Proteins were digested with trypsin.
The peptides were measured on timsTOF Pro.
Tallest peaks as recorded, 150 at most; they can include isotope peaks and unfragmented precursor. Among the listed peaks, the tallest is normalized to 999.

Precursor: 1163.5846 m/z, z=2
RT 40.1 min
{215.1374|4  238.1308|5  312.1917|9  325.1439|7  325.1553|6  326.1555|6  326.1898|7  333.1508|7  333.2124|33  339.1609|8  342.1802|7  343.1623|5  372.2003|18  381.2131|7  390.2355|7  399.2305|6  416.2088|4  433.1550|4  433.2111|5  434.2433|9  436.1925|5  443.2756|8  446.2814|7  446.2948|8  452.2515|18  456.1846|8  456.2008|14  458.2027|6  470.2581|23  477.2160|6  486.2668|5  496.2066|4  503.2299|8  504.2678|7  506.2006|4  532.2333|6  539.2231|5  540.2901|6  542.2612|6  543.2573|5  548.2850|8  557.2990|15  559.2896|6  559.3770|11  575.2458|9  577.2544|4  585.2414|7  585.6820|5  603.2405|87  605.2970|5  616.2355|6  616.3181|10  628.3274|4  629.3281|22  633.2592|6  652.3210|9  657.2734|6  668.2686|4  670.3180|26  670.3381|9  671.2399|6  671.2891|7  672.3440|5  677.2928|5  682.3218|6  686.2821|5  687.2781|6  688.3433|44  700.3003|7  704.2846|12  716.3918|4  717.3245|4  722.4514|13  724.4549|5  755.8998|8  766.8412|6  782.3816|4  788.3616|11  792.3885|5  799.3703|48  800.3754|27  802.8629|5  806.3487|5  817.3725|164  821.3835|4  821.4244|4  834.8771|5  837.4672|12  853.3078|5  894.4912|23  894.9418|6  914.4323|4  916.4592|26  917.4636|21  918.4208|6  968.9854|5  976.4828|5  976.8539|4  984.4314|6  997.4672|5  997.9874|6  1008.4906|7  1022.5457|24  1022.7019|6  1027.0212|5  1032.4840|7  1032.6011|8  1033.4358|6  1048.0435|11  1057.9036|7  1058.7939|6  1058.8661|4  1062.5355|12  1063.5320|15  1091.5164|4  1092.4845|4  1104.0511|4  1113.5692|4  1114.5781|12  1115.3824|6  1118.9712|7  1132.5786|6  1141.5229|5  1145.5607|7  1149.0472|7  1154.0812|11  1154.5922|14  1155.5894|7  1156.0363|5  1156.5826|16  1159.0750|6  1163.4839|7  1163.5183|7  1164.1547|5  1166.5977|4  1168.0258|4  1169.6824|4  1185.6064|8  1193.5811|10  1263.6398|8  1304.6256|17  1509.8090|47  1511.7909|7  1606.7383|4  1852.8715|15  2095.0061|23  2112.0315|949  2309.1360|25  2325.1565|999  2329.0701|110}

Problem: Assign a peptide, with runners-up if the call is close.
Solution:
- TIPSASMEPNLYQGDYIIVSK - very strong

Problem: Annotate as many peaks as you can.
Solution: y3 at 333.2124; y4 at 446.2948; y5 at 559.3770; y6 at 722.4514; y7 at 837.4672; y8 at 894.4912; y9 at 1022.5457; y10 at 1185.6064; y13 at 1509.8090; y19 at 2112.0315; b2 at 215.1374; b3 at 312.1917; b4 at 399.2305; b5 at 470.2581; b6 at 557.2990; b7 at 688.3433; b8 at 817.3725; b9 at 914.4323; b12 at 1304.6256; y19-NH3 at 2095.0061; y20-H2O++ at 1104.0511; b4-H2O at 381.2131; b5-H2O at 452.2515; b7-H2O at 670.3180; b8-H2O at 799.3703; internal PSAS at 343.1623; internal YII at 390.2355; internal PSASME at 603.2405; b8-H2O 13C at 800.3754

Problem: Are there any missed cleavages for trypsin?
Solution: It has none.

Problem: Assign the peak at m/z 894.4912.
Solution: m/z 894.4912 is assigned as y8, that is, the last 8 residues (GDYIIVSK), charge 1+.

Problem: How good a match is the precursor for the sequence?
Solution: Calc. m/z 1163.5854, error -0.7 ppm.

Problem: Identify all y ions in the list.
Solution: y3, y4, y5, y6, y7, y8, y9, y10, y13 and y19.